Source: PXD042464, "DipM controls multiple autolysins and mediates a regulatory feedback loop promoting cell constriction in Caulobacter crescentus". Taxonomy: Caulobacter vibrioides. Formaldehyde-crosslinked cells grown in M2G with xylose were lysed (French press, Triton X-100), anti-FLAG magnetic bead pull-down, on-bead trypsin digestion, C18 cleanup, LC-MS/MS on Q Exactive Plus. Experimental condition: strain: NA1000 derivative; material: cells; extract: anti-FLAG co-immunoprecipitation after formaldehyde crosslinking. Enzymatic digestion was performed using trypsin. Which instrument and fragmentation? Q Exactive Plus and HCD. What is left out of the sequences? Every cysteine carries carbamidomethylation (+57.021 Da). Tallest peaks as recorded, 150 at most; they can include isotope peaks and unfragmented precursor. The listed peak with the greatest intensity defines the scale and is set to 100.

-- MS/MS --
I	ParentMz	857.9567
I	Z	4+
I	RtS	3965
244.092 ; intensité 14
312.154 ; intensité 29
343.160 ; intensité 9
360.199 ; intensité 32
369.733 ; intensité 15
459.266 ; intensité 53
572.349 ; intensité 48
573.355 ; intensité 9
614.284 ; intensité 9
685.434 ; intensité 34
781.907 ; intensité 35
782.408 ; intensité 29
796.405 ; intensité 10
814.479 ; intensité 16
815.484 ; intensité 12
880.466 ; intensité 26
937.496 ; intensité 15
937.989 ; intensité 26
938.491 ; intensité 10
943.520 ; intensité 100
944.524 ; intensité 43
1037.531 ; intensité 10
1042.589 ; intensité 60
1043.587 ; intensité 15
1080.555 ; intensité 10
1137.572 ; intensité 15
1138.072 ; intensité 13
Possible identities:
#1 NEVSIHQTKPVDLTPVDSQANLVEELIVNAR (probable)
Modified residues: none; Calculated mass: 3427.7947 Da; Precursor mass error: +0.9 ppm; Intensity explained: 88%; Cleavages seen: 14 of 30; Protein: GumN superfamily protein (CCNA_00732, A0A0H3C4G8); Taxon: Caulobacter vibrioides; Neutral mass: 3427.798 Da
Peaks accounted for: 360.20 (y3) | 459.27 (y4) | 572.35 (y5) | 685.43 (y6) | 814.48 (y7) | 943.52 (y8) | 1042.59 (y9) | 244.09 (b2) | 343.16 (b3) | 1037.53 (b9) | 781.91 (b14^2+) | 937.50 (b17^2+) | 1080.56 (b20^2+) | 1137.57 (b21^2+) | 796.41 (b22^3+) | 312.15 (internal PVD) | 573.36 (y5 iso1) | 782.41 (b14^2+ iso1) | 815.48 (y7 iso1) | 944.52 (y8 iso1) | 1043.59 (y9 iso1) | 1138.07 (b21^2+ iso1)